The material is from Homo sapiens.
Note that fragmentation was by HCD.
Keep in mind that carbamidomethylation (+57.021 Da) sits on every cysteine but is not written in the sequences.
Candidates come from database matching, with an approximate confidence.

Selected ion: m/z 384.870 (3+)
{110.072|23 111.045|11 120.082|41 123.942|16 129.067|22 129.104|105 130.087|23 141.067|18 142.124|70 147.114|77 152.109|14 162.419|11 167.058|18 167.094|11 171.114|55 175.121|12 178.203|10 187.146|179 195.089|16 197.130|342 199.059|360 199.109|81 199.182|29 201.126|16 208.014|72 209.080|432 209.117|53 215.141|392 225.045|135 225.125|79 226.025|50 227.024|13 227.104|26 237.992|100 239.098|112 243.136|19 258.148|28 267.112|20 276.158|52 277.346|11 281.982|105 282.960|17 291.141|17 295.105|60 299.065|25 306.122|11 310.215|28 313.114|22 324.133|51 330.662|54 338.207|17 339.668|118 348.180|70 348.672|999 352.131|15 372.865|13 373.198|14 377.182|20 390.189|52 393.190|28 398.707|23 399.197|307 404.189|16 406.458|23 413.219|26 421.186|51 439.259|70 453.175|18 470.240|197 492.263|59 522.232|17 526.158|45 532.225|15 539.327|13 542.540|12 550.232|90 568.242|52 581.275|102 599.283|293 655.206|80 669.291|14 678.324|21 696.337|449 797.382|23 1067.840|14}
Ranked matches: {"ELITPQ[Deamidated]GHEK": "99%"}
Theoretical neutral mass: 1151.5823 Da; Explained intensity: 56%; Source protein: N-acetylglucosamine-1-phosphotransferase subunit gamma (GNPTG, Q9UJJ9); Protein positions: 198-207; Organism: Homo sapiens; Stretches of unproven order: E1-L2
Fragment ions:
348.672 y6 2+
696.337 y6
215.141 a2
399.197 y7 2+
599.283 y5
470.240 y4
339.668 y6-H2O 2+
129.104 y1-H2O
581.275 y5-H2O
550.232 int. PQ[Deamidated]GHE
199.109 int. TP
225.125 b2-H2O
147.114 y1
439.259 b4-H2O
171.114 int. TP-CO
390.189 y7-H2O 2+
276.158 y2
421.186 int. PQ[Deamidated]GH
324.133 int. Q[Deamidated]GH
258.148 y2-H2O
227.104 int. PQ[Deamidated]
413.219 y3
110.072 immonium H
130.087 y1-NH3
797.382 y7
678.324 y6-H2O
267.112 int. HE
243.136 b2
453.175 int. Q[Deamidated]GHE
338.207 b3-H2O
291.141 y5-H2O 2+
195.089 int. GH
167.094 int. GH-CO